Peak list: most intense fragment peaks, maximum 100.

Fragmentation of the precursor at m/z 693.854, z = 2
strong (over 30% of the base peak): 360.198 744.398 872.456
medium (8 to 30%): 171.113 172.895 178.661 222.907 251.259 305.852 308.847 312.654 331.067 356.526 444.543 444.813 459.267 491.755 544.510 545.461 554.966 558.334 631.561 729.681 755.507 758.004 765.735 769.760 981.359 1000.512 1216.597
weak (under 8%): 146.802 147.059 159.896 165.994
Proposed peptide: VASEQQGEVVGQR, probability 0.99
Chemical formula: C56H95N19O22
Calculated monoisotopic mass: 1385.6899 Da
Backbone bonds with an ion: 7 of 12
Precursor neutral mass: 1385.693 Da
Assignments: {"744.398": "y7", "872.456": "y8", "360.198": "y3", "1000.512": "y9", "459.267": "y4", "491.755": "y9-H2O++", "1216.597": "y11", "558.334": "y5", "171.113": "b2"}

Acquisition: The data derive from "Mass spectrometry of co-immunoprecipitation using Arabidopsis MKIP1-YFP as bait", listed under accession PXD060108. The sample was obtained from Arabidopsis thaliana. Sample conditions: strain: Col-0; extract: anti-YFP co-immunoprecipitate. Proteins were cut into peptides with trypsin. Note that the instrument was Q Exactive. Charge deconvolution was applied to those fragments whose charge was readable.